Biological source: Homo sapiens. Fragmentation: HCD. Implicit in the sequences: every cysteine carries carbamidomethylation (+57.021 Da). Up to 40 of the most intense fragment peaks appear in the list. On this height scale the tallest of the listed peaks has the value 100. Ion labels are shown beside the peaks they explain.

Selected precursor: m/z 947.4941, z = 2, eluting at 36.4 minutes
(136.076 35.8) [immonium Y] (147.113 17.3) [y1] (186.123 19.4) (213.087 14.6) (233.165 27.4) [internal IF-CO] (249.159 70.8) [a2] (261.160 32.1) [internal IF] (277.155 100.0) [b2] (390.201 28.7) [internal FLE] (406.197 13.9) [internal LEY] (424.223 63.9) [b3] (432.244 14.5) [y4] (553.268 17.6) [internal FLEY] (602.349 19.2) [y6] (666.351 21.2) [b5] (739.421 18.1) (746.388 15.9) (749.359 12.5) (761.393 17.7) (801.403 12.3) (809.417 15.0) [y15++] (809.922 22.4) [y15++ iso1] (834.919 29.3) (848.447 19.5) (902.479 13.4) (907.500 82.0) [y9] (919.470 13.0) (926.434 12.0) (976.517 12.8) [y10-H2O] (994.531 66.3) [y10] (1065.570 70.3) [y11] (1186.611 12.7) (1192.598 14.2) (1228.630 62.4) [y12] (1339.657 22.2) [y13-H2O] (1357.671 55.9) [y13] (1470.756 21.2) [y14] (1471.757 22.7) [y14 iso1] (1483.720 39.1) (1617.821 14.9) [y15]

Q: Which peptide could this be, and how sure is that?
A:
1) YIFLEYASPAHAVDAVK (confidence 99%)